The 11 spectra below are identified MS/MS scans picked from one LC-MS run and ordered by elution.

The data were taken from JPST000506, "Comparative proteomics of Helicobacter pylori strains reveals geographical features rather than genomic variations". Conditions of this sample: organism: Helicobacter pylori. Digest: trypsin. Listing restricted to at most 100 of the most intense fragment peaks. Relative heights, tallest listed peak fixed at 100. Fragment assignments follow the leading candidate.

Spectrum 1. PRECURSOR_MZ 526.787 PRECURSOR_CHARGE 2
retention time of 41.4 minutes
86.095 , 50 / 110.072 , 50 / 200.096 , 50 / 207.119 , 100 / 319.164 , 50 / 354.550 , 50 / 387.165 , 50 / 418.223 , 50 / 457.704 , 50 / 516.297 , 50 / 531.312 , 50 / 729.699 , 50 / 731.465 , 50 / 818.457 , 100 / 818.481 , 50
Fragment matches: 86.095 -> imm(L/I), 319.164 -> y3, 418.223 -> y4, 531.312 -> y5, 818.457 -> y8
Candidate sequences:
1. SFSTVLVGDK	fairly confident
Formula: C47H77N11O16; Theoretical neutral mass: 1051.5550 Da; Matched intensity: 35%; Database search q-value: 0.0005

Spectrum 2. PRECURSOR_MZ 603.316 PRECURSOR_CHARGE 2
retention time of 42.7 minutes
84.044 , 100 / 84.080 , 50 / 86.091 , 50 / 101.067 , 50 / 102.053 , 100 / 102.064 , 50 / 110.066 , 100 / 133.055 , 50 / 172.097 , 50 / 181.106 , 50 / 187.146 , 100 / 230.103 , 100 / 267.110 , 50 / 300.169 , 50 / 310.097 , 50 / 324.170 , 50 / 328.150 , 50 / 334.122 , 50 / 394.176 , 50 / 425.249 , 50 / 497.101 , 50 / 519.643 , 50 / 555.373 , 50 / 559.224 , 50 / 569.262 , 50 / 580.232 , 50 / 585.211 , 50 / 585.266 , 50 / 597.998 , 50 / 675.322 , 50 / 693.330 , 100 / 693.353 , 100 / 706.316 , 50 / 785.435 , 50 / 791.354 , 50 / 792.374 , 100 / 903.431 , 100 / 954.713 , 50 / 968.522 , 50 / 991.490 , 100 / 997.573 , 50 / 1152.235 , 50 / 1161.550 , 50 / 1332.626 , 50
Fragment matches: 84.044 -> imm(Q-17), 84.080 -> imm(K-17), 187.146 -> a2, 394.176 -> y3, 580.232 -> y5, 675.322 -> y6-18, 693.330 -> y6, 903.431 -> y8-17, 991.490 -> y9
Candidate sequences:
1. TIAQVIADC(cam)SK	fairly confident
Formula: C50H88N14O18S; Theoretical neutral mass: 1204.6122 Da; Matched intensity: 26%; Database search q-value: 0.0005

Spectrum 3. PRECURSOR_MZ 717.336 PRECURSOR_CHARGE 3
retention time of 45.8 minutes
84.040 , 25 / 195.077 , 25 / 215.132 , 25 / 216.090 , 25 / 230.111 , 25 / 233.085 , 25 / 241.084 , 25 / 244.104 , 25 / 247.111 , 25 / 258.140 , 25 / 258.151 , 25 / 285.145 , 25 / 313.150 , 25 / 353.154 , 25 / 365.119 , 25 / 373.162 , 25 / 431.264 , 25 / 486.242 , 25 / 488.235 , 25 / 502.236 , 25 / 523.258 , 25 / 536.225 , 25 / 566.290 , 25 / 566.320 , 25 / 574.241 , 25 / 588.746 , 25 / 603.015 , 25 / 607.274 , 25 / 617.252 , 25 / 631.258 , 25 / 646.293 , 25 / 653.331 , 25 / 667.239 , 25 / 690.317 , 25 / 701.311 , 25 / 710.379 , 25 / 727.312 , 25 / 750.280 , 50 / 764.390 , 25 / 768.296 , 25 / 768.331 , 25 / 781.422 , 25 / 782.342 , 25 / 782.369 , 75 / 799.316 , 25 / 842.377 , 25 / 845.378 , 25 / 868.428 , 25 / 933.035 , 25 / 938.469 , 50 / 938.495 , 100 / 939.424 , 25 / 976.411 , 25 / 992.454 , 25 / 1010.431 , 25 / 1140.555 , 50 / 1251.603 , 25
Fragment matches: 258.140 -> y2-17, 566.290 -> y5, 653.331 -> y6, 667.239 -> b5, 750.280 -> b6-18, 768.296 -> b6, 782.369 -> y7, 938.469 -> y9, 1010.431 -> b8, 1140.555 -> y11, 1251.603 -> y12-18
Candidate sequences:
1. TNQC(cam)YTLETTGVESFGSQK	fairly confident
Formula: C90H140N24O35S; Theoretical neutral mass: 2148.9634 Da; Matched intensity: 25%; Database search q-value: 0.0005

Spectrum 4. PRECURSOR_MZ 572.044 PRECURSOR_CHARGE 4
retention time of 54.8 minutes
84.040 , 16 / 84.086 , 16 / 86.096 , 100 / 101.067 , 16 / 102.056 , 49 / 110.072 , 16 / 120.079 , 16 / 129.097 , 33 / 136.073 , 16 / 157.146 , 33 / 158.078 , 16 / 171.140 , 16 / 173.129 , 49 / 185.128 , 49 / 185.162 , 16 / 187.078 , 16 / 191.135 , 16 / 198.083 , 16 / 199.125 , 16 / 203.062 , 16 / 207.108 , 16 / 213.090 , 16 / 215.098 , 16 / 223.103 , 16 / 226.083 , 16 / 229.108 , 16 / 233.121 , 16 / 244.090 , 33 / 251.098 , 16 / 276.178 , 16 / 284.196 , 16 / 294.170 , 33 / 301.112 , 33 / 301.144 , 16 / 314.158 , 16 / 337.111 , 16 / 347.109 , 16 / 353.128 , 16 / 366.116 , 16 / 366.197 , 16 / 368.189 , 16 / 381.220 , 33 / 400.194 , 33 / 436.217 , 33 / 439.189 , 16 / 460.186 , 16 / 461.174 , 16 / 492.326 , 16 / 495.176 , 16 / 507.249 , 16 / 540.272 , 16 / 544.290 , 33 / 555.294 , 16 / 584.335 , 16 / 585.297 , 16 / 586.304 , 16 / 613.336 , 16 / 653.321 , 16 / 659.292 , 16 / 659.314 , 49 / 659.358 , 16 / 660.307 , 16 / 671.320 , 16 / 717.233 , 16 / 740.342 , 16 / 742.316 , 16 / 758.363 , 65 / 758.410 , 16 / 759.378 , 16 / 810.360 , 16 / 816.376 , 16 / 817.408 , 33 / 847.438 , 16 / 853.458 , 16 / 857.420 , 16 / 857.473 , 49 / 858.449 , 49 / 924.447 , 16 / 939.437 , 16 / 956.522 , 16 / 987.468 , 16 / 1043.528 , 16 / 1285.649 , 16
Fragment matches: 86.096 -> imm(L/I), 102.056 -> imm(E), 120.079 -> imm(F), 136.073 -> imm(Y), 185.128 -> b2, 284.196 -> b3, 301.112 -> internal GQD, 381.220 -> y3, 586.304 -> y10^2, 653.321 -> b7-18, 659.314 -> y5, 758.363 -> b8, 853.458 -> b9-18, 956.522 -> y8, 1043.528 -> y9, 1285.649 -> y11
Candidate sequences:
1. ALVGQDSSLENQSVVVDYSFK	fairly confident
Formula: C100H157N25O36; Theoretical neutral mass: 2284.1223 Da; Matched intensity: 28%; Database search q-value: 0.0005

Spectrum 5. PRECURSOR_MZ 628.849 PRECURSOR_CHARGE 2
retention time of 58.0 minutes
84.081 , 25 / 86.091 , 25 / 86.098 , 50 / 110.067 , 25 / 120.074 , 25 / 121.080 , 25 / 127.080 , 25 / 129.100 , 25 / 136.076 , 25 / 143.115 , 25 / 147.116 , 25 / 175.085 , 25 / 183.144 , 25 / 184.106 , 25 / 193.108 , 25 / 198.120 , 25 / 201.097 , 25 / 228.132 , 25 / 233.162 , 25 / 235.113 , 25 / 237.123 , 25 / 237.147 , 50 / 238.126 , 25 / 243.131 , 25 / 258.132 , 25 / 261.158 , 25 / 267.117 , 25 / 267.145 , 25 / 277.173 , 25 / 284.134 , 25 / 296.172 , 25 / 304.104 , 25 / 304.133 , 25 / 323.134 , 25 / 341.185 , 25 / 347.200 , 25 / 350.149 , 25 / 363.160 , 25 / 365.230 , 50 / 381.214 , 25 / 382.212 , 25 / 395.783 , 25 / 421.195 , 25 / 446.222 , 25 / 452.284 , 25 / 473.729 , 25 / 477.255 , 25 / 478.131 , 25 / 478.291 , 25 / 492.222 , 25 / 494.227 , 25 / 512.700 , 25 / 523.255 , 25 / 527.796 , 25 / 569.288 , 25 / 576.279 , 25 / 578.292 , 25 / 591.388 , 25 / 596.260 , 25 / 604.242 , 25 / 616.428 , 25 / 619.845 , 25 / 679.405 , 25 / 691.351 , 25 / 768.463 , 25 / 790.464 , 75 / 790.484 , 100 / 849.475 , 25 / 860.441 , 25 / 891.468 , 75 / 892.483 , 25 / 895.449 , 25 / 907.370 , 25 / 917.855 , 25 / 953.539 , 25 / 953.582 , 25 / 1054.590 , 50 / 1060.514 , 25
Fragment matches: 84.081 -> imm(K-17), 86.098 -> imm(L/I), 136.076 -> imm(Y), 304.133 -> b3, 527.796 -> y9^2, 591.388 -> y5, 619.845 -> prec-18^2, 790.484 -> y7, 953.539 -> y8, 1054.590 -> y9
Candidate sequences:
1. AMTYAQLLFAK	fairly confident
Formula: C59H93N13O15S; Theoretical neutral mass: 1255.6635 Da; Matched intensity: 17%; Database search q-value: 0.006

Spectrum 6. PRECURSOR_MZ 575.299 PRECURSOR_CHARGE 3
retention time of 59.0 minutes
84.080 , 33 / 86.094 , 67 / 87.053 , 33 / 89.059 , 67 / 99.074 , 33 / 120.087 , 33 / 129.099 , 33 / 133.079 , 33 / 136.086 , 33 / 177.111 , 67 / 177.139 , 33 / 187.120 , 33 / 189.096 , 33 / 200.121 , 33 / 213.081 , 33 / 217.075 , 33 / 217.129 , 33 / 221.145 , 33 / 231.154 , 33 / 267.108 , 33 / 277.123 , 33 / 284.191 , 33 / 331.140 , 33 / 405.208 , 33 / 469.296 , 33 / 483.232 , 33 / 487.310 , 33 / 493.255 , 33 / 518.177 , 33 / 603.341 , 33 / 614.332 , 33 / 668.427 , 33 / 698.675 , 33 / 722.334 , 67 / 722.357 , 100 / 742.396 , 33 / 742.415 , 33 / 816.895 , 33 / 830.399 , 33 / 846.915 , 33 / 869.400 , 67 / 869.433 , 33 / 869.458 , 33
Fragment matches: 84.080 -> imm(K-17), 86.094 -> imm(L/I), 483.232 -> y9-17^2, 493.255 -> y5, 614.332 -> b6, 722.334 -> y7, 742.396 -> b7, 869.400 -> y8
Candidate sequences:
1. GLLAQMQLFNDTSSAK	fairly confident
Formula: C74H122N20O25S; Theoretical neutral mass: 1722.8611 Da; Matched intensity: 22%; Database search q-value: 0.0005

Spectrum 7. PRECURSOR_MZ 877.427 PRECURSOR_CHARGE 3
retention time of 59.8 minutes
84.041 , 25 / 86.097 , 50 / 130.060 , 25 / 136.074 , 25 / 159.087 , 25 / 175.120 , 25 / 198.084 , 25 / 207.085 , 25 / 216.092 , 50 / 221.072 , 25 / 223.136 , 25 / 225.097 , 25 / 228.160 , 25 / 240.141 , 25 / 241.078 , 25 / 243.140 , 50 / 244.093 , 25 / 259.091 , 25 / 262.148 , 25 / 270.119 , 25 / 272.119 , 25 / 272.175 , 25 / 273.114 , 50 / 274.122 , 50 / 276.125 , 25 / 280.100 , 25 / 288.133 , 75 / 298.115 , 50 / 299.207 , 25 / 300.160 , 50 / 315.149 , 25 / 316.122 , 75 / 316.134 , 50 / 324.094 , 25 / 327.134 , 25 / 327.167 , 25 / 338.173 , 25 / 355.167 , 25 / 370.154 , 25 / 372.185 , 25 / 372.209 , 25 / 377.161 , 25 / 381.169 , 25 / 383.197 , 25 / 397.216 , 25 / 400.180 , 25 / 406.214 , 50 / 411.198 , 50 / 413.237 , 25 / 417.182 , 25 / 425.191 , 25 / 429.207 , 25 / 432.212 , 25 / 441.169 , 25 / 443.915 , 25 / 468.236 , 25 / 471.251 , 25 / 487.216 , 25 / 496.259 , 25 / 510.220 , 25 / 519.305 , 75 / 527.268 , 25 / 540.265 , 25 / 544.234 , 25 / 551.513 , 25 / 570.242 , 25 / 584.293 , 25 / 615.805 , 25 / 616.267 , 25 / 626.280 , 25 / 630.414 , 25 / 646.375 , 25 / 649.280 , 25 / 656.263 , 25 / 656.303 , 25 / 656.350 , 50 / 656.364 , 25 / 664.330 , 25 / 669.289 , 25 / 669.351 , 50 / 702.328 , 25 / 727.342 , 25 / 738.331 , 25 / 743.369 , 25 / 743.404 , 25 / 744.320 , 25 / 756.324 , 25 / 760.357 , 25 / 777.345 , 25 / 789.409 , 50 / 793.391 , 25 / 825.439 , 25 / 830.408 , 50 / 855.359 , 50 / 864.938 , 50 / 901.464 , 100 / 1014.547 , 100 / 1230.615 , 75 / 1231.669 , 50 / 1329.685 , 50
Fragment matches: 86.097 -> imm(L/I), 244.093 -> internal DGA, 288.133 -> a2, 298.115 -> b2-18, 316.134 -> b2, 406.214 -> y3, 411.198 -> b3-18, 429.207 -> b3, 519.305 -> y4, 615.805 -> y11^2, 656.350 -> y5, 669.289 -> b5-18, 756.324 -> b6-18, 830.408 -> y7, 864.938 -> y17^2, 901.464 -> y8, 1014.547 -> y9, 1230.615 -> y11, 1329.685 -> y12
Candidate sequences:
1. EWIEESQGVDGAVSEIASSHLC(cam)VK	fairly confident
Formula: C112H176N30O41S; Theoretical neutral mass: 2629.2330 Da; Matched intensity: 30%; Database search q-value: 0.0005

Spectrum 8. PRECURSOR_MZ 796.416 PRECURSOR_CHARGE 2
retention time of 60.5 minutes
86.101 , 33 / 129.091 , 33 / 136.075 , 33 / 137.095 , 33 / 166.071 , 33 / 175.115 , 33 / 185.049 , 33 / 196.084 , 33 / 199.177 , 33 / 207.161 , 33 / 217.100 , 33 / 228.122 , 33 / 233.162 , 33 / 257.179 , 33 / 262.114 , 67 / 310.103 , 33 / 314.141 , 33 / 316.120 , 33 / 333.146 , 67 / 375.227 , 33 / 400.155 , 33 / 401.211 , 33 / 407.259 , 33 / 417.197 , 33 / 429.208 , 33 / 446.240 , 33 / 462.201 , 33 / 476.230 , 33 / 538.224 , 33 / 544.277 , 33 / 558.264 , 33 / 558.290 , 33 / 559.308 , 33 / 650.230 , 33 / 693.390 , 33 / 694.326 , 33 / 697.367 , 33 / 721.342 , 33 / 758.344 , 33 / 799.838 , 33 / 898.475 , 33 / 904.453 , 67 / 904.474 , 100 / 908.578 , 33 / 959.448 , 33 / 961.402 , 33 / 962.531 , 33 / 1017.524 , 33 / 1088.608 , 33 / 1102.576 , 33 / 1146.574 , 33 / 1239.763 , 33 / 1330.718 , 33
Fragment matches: 262.114 -> b2, 429.208 -> b4-17, 446.240 -> b4, 476.230 -> y4, 558.264 -> b5-17, 904.453 -> y8, 1017.524 -> y9, 1146.574 -> y10, 1330.718 -> y12
Candidate sequences:
1. FNAIEIPMSLEEAK	fairly confident
Formula: C71H114N16O23S; Theoretical neutral mass: 1590.7963 Da; Matched intensity: 19%; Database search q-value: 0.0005

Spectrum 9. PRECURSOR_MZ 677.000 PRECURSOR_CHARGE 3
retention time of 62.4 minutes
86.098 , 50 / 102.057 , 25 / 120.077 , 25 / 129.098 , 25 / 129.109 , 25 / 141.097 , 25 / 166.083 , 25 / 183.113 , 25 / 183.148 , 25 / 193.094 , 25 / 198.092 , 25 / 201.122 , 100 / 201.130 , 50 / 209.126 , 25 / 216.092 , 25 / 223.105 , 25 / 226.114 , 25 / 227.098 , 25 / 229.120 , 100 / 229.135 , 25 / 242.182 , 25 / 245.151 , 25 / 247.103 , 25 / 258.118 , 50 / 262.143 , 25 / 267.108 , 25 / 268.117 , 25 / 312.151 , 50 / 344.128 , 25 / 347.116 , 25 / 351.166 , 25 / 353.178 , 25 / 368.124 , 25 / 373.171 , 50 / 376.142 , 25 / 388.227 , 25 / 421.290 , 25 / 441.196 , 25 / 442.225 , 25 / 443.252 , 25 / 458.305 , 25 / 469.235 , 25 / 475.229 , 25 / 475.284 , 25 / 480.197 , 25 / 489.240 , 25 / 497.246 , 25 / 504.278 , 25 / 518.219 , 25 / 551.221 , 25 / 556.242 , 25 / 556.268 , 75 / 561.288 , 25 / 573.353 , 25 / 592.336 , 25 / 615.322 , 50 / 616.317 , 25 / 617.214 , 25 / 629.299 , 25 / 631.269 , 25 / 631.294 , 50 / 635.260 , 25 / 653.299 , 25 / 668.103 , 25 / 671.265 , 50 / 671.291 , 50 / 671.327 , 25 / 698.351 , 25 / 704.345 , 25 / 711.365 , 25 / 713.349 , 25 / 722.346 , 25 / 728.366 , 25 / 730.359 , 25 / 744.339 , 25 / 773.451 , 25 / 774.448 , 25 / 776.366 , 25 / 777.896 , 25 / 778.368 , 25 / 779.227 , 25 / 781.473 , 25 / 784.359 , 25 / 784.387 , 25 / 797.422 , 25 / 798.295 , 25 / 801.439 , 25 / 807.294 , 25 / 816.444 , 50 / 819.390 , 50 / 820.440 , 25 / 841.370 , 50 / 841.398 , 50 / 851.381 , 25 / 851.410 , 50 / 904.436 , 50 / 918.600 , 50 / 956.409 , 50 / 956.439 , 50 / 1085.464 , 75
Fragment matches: 86.098 -> imm(L/I), 201.122 -> a2, 229.120 -> b2, 373.171 -> internal KED, 469.235 -> y3, 475.229 -> b4, 489.240 -> internal LVM(ox)E, 556.268 -> y4, 671.291 -> y5, 671.327 -> prec-17^3, 704.345 -> y12-18^2, 713.349 -> y12^2, 728.366 -> b13-18^2, 777.896 -> y13^2, 784.359 -> y6, 841.398 -> y7, 851.381 -> y14^2, 956.409 -> y8, 1085.464 -> y9
Candidate sequences:
1. DLVM(ox)EVIKEDGIDSYMR	confident
Formula: C86H141N21O31S2; Theoretical neutral mass: 2027.9544 Da; Matched intensity: 27%; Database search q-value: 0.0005

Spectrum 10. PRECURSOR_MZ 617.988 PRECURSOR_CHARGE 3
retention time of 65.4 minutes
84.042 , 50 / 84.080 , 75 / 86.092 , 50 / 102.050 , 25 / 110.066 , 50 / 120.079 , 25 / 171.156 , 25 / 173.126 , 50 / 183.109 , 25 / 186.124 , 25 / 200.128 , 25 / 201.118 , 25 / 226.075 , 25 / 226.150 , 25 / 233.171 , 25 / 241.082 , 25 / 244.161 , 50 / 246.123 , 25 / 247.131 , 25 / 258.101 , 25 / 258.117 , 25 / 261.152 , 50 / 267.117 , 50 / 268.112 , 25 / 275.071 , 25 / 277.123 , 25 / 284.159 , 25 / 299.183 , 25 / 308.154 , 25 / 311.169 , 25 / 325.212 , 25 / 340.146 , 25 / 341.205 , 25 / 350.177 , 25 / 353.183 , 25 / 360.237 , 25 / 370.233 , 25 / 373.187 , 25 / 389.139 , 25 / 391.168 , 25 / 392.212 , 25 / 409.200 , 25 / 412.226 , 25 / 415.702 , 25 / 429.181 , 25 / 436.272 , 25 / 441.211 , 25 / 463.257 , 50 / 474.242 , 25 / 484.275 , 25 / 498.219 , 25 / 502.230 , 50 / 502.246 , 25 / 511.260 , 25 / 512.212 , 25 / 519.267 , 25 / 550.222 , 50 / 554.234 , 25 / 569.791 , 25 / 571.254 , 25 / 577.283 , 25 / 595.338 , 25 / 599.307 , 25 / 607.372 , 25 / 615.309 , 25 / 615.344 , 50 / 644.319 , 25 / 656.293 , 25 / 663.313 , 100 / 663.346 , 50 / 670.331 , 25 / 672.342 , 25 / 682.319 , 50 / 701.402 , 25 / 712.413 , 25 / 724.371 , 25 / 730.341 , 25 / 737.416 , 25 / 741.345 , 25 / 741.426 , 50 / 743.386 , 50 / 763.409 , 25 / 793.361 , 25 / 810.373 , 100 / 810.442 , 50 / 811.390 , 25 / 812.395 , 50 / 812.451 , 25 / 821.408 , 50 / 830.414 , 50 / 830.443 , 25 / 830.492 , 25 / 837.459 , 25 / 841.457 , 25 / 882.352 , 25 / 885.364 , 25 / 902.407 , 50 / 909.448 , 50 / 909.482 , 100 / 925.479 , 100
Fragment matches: 84.080 -> imm(K-17), 120.079 -> imm(F), 484.275 -> internal QEII, 502.230 -> b4, 550.222 -> y4, 615.309 -> b5, 663.313 -> y5, 672.342 -> b6, 743.386 -> b7, 793.361 -> y6-17, 810.373 -> y6, 812.395 -> b8-18, 830.414 -> b8, 909.448 -> y7, 925.479 -> b9-18
Candidate sequences:
1. MQEIIGASLVFLC(cam)NEK	confident
Formula: C81H134N20O25S2; Theoretical neutral mass: 1850.9270 Da; Matched intensity: 24%; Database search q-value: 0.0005

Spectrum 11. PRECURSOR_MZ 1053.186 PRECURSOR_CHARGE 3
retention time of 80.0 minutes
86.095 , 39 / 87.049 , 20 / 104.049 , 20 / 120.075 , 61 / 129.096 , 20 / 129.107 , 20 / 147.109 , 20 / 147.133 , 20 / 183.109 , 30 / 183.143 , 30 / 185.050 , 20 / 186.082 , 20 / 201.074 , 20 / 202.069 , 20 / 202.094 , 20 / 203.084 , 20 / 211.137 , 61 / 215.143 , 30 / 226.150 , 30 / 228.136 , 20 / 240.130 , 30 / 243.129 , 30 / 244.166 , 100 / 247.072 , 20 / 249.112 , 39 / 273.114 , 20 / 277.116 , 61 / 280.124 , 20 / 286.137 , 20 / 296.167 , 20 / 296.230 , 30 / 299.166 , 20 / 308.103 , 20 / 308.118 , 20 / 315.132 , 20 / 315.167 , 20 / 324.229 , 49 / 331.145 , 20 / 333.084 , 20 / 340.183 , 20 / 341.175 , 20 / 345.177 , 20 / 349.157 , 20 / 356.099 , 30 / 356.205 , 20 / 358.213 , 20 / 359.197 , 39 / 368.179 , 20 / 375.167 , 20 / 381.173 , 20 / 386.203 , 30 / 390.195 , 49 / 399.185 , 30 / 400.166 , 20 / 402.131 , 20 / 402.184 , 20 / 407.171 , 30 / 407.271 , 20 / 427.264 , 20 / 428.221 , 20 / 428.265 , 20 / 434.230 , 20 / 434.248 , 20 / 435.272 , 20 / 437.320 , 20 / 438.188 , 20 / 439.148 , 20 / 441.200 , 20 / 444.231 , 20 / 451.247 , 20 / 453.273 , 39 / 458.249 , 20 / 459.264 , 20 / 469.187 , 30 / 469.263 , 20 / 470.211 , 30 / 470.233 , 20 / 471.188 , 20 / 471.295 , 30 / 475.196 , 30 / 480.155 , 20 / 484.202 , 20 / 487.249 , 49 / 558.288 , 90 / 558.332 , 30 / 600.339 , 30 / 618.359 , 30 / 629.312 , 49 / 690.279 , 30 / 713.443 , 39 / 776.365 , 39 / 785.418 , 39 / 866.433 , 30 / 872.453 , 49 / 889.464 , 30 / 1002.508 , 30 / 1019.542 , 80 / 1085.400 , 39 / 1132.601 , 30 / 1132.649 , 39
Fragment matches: 86.095 -> imm(L/I), 244.166 -> y2, 277.116 -> b2, 315.132 -> internal AQD, 315.167 -> internal SNI, 324.229 -> internal LPL, 333.084 -> internal GDC(cam), 359.197 -> y3, 386.203 -> internal SNAI, 390.195 -> b3, 428.221 -> y8-17^2, 439.148 -> internal C(cam)FM, 453.273 -> internal ELPL, 459.264 -> a4, 470.233 -> y4-17, 480.155 -> internal GDC(cam)F, 487.249 -> b4, 558.288 -> y5, 600.339 -> b5, 785.418 -> y7, 872.453 -> y8, 1002.508 -> y9-17, 1132.601 -> y10
Candidate sequences:
1. FELPLIEVGDC(cam)FMDSSNAIFSNIAQDPK	fairly confident
Formula: C140H213N33O46S2; Theoretical neutral mass: 3156.4784 Da; Matched intensity: 31%; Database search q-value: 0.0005